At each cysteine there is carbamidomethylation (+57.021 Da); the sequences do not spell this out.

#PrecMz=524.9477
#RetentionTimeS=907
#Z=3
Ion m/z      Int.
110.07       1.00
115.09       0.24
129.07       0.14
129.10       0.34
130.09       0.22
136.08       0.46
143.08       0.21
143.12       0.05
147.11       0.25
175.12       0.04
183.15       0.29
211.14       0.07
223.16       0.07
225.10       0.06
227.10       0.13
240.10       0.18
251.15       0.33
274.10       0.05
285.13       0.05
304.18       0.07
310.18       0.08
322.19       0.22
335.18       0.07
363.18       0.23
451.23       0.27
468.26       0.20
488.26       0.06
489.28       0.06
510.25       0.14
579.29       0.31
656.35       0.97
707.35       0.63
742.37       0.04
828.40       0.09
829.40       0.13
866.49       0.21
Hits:
#1 HLAEQQPLPAGHFK (99%)
Modifications: none
Molecular formula: C72H109N21O19
Monoisotopic mass: 1571.8209 Da
Matched intensity: 74%
Fragment assignments:
147.11 y1
488.26 y4
656.35 y6
866.49 y8
251.15 b2
322.19 b3
451.23 b4
579.29 b5
707.35 b6
129.10 y1-H2O
130.09 y1-NH3
304.18 b3-H2O
223.16 a2
129.07 int AG
183.15 int PL-CO
211.14 int PL
285.13 int HF
363.18 int PAGH
510.25 int PAGHF
110.07 H immonium

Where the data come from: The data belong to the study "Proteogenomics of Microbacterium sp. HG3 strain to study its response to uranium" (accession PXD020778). Sample: Microbacterium sp. Conditions of this sample: strain: HG3. Proteins were cut into peptides with trypsin. Data were collected on Q Exactive HF.